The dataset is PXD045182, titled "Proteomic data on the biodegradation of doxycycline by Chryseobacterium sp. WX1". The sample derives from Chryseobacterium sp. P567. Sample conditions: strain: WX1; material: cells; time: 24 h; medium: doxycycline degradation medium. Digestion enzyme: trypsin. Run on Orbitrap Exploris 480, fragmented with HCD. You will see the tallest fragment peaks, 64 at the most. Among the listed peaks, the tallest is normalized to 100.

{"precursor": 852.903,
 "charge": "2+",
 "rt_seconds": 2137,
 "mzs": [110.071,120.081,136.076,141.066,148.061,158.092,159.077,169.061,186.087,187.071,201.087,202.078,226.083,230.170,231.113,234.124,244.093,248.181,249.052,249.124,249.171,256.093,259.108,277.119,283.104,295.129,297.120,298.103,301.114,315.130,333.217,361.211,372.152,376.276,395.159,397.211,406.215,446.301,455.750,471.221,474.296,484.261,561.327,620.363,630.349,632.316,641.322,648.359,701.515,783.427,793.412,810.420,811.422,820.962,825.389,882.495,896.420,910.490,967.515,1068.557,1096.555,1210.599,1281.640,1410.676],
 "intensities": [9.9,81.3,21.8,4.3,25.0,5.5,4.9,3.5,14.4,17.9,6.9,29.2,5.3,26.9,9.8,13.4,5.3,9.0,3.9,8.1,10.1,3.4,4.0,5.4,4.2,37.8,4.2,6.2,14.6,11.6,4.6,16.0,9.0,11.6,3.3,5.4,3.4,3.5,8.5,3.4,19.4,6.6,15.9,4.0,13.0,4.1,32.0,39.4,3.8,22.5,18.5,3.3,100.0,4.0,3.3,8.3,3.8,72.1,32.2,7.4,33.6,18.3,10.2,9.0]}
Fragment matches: 148.061 = y1 +E; 295.129 = y2 +F; 361.211 = b1 +(tmt)-M; 474.296 = b2 +I; 561.327 = b3 +S; 648.359 = b4 +S; 811.422 = b5 +Y; 910.490 = b6 +V; 967.515 = b7 +G; 1096.555 = b8 +E; 1210.599 = b9 +N; 1281.640 = b10 +A; 1410.676 = b11 +E; 277.119 = y2-H2O; 630.349 = b4-H2O; 793.412 = b5-H2O; 333.217 = a1; 446.301 = a2; 620.363 = a4; 783.427 = a5; 882.495 = a6; 1068.557 = a8; 158.092 = int(NA-CO); 159.077 = int(GE-CO); 169.061 = int(GE-H2O); 186.087 = int(NA); 187.071 = int(GE); 201.087 = int(AE); 226.083 = int(EN-H2O); 244.093 = int(EN); 283.104 = int(GEN-H2O); 297.120 = int(ENA-H2O); 301.114 = int(GEN); 315.130 = int(ENA); 372.152 = int(GENA); 120.081 = imm. F; 136.076 = imm. Y; 230.170 = cleaved tag
Sequence: (tmt)-MISSYVGENAEFE
Probability correct: 99%
Could also be: none
PTMs: a TMT 6/10/11-plex tag on the N-terminus
Formula: C72[13C]4H114N15[15N]O26S
Bonds covered: 12 of 12